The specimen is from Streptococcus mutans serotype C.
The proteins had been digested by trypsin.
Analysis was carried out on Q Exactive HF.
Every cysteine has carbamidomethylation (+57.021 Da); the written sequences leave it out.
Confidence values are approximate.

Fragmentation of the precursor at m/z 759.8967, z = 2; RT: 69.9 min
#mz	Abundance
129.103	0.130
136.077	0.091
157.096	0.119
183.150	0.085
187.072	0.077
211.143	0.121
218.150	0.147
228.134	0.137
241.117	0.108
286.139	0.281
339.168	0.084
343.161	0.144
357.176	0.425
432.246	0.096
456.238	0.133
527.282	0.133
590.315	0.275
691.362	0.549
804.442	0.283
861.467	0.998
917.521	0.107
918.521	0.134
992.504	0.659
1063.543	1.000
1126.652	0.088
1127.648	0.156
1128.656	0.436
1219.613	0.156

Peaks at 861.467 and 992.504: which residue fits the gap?
A residue mass of 131.040, that of methionine (M), matches the observed gap of 131.037.

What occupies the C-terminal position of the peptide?
Lysine (K).

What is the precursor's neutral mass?
1517.779 Da [(m/z − 1.00728) × 2].

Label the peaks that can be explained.
218.15 is y2 +AK; 432.25 is y4 +DV; 590.32 is y6 +GT; 691.36 is y7 +T; 804.44 is y8 +I; 861.47 is y9 +G; 992.50 is y10 +M; 1063.54 is y11 +A; 187.07 is b2 +AD; 357.18 is b4 +IG; 527.28 is b6 +VA; 129.10 is y1-H2O; 339.17 is b4-H2O; 157.10 is internal GV; 228.13 is internal GVA; 286.14 is internal DIG

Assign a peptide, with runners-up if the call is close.
ADIGVAMGITGTDVAK (confidence 99%)

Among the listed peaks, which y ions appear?
y2, y4, y6, y7, y8, y9, y10 and y11.

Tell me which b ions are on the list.
b2, b4 and b6.